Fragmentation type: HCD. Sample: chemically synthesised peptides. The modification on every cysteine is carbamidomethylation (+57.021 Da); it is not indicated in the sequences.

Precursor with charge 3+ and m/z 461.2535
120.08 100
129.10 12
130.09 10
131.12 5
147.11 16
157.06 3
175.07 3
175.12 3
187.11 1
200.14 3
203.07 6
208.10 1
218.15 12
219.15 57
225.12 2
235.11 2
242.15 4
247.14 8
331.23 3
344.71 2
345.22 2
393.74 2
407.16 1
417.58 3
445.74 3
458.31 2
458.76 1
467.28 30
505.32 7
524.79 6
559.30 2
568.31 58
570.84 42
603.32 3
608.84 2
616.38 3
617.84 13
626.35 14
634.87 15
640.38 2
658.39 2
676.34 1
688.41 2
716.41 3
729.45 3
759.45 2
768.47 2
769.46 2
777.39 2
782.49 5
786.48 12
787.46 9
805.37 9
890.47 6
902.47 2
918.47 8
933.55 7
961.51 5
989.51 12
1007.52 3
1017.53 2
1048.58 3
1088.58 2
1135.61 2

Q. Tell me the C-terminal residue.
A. Lysine (K)

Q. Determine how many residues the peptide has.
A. Length: 12 residues.

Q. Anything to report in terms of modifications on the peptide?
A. The answer is no.

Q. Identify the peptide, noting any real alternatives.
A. FVSDFGLREIAK
Estimated probability: 0.99
Next best: none

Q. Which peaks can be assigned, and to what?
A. 120.08 [imm. F], 129.10 [y1-H2O], 130.09 [y1-NH3], 147.11 [y1], 175.07 [SD-CO internal], 187.11 [VS internal], 200.14 [y2-H2O], 203.07 [SD internal], 218.15 [y2], 219.15 [a2], 247.14 [b2], 331.23 [y3], 393.74 [y7++], 407.16 [SDFG internal], 458.76 [y8-NH3++], 467.28 [y8++], 524.79 [y9++], 559.30 [y10-H2O++], 568.31 [y10++], 608.84 [y11-H2O++], 616.38 [y5], 617.84 [y11++], 768.47 [y7-H2O], 769.46 [y7-NH3], 786.48 [y7], 933.55 [y8], 1048.58 [y9], 1135.61 [y10]

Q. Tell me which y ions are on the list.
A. y1, y2, y3, y5, y7, y8, y9, y10 and y11.

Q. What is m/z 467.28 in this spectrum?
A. m/z 467.28 is due to y8++, that is, the last 8 residues (FGLREIAK), charge 2+.